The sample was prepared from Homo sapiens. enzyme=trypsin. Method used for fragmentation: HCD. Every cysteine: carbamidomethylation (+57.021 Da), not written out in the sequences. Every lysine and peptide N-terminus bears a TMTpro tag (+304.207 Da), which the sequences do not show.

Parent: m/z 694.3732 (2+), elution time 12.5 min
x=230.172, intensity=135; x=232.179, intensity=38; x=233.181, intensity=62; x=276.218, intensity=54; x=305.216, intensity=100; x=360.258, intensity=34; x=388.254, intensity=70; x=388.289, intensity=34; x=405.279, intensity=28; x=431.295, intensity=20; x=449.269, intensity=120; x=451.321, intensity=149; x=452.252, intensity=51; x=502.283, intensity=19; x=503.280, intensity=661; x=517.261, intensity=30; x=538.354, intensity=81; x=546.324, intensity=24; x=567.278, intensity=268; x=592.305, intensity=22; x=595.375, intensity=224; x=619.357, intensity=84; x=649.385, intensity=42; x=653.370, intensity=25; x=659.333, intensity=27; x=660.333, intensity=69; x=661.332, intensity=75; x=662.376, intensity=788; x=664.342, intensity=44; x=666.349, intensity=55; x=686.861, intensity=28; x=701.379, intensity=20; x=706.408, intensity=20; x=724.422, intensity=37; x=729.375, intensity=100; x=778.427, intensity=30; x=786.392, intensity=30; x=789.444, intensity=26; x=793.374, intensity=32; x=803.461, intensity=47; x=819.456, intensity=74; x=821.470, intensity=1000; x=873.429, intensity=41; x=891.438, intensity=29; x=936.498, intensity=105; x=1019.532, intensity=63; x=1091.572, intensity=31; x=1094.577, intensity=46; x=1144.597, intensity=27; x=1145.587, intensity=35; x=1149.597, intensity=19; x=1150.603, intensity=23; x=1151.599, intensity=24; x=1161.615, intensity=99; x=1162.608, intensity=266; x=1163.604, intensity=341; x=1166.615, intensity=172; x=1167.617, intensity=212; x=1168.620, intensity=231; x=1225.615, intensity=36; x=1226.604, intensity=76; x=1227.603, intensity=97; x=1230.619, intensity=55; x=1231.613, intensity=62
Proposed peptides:
1) M[+15.9949]DPEGSK (0.99)
Molecular formula: C46[13C]14H100N10[15N]4O20S | Theoretical neutral mass: 1386.7310 Da | Precursor error: +0.6 ppm | Intensity explained: 54% | Cleavages seen: 6 of 6
Peak labels:
intact tag: 305.216
y1: 451.321
b1: 452.252
b2-CH4SO: 503.280
y2: 538.354
b2: 567.278
y3: 595.375
prec-CH4SO++: 662.376
y4-H2O: 706.408
y4: 724.422
b4-CH4SO: 729.375
b5-CH4SO: 786.392
b4: 793.374
y5-H2O: 803.461
y5: 821.470
b6-CH4SO: 873.429
y6: 936.498